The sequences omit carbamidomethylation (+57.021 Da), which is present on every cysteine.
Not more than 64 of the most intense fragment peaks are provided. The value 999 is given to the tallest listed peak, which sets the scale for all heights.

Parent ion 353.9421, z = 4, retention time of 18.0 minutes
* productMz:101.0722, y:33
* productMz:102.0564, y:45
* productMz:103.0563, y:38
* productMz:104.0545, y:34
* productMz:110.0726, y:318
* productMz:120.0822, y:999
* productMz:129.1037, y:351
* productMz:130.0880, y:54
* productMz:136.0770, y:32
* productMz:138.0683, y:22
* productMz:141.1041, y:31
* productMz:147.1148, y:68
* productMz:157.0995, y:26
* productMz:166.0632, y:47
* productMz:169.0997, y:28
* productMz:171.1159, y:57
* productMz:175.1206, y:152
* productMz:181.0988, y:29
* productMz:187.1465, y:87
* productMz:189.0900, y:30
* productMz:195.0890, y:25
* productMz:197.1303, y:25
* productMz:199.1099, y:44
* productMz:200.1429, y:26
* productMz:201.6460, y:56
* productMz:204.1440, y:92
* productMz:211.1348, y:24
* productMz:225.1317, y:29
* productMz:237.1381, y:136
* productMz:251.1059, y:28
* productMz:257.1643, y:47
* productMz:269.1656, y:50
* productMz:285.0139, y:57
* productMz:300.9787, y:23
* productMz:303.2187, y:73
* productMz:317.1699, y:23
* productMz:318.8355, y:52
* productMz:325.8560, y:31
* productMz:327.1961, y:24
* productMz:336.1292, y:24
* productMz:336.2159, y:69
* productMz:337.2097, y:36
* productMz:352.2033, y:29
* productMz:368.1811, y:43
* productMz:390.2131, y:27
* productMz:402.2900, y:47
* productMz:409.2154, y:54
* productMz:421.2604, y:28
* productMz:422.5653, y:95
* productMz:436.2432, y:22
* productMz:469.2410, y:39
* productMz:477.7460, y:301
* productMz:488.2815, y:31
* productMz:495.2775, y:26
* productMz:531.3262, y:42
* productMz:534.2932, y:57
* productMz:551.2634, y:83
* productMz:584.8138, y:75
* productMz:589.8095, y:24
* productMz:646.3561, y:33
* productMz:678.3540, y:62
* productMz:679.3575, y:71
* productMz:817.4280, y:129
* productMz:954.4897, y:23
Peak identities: {"immonium E": 102.0564, "immonium H": 110.0726, "immonium F": 120.0822, "internal PT-CO": 171.1159, "y1": 175.1206, "internal PT-H2O": 181.0988, "internal HG": 195.0890, "internal PT": 199.1099, "y3++": 201.6460, "y4-H2O++": 257.1643, "y2": 303.2187, "y8+++": 318.8355, "internal TIH": 352.2033, "y10+++": 390.2131, "y3": 402.2900, "y7++": 409.2154, "y11+++": 422.5653, "y8-NH3++": 469.2410, "y8++": 477.7460, "y4": 531.3262, "y9++": 534.2932, "y10++": 584.8138, "y5": 646.3561, "y7": 817.4280, "y8": 954.4897}
Possible peptides: {"FPTIHGNDEVKR": 0.99}
Elemental formula: C62H97N19O19
Calculated monoisotopic mass: 1411.7208 Da
Precursor error: +13.1 ppm
Explained intensity: 59%
Bond coverage: 10 of 11
Protein match: DNA replication licensing factor MCM6 (MCM6, Q14566)
Position in protein: 355-366
Taxon: Homo sapiens
Measured neutral mass: 1411.739 Da
Peptide ends: one end was not made by the enzyme

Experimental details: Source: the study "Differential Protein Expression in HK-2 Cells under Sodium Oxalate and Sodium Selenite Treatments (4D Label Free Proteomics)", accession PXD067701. Sample from Homo sapiens. The sample: strain: HK-2; material: cells; treatment: sodium oxalate. Proteins were cut into peptides with trypsin. Mass spectrometer Q Exactive, fragmentation HCD.